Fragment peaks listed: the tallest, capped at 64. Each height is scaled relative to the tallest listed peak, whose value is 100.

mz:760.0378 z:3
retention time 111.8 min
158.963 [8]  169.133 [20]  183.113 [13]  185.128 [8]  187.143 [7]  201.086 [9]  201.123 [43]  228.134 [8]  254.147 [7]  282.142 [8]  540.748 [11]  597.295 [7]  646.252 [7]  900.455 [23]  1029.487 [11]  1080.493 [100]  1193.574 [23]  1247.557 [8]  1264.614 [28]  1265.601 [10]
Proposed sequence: EVAENLNMIALPNDDNYSKK
ID confidence: toss-up, 60%
Alternatives: -
Precursor neutral mass: 2277.092 Da
Peak identities: 185.128 = internal-IA, 201.086 = internal-AE, 201.123 = a2, 228.134 = internal-NL, 254.147 = y4-H2O²⁺, 282.142 = b3-H2O, 540.748 = y9²⁺, 597.295 = y10²⁺, 1080.493 = y9, 1193.574 = y10, 1264.614 = y11

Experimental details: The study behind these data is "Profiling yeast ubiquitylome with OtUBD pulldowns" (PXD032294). Sample from Saccharomyces cerevisiae. Sample conditions: material: whole cell lysate, affinity pulldown eluate; medium: YPD; time: mid-exponential phase. The digestion used trypsin. MS instrument: Q Exactive.